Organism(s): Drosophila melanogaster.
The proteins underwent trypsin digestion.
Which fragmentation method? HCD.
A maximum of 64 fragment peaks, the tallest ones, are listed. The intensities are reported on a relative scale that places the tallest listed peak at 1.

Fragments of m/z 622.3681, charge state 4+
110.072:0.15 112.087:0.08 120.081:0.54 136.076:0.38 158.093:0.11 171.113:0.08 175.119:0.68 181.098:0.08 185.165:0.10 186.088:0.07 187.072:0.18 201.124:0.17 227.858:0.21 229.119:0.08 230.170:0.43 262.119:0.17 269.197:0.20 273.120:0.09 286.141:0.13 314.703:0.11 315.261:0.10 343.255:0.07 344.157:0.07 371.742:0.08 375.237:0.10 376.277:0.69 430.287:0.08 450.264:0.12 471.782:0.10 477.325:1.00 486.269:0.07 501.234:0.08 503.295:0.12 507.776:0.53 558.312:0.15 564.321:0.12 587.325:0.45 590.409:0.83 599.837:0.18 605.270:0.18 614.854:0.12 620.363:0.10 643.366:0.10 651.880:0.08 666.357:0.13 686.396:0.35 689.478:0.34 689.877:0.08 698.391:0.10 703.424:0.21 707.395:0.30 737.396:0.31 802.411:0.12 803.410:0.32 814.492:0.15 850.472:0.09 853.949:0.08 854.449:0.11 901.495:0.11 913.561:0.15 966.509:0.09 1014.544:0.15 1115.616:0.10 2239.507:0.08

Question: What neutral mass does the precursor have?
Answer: The m/z less the proton mass (1.00728), all multiplied by 4, is 2485.443 Da.

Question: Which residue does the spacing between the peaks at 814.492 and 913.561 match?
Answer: The distance between the peaks is 99.069, which fits the residue mass of valine (V), 99.068.

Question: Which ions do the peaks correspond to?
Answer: 376.28 [y1 +K(tmt)], 477.33 [y2 +T], 590.41 [y3 +I], 689.48 [y4 +V], 814.49 [b5], 913.56 [b6 +V], 1115.62 [b8 +SD], 558.31 [b8++], 614.85 [b9++ +L], 643.37 [b10++ +G], 707.40 [b11++ +Q], 698.39 [b11-H2O++], 286.14 [internal DLG], 230.17 [cleaved tag]

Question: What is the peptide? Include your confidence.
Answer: LEDVK(tmt)VSDLGQVGEVVITK(tmt) 99%

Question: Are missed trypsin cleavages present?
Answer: missed=1; after K5.

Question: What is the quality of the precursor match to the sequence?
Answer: Error +1.0 ppm vs. calculated m/z 622.3675.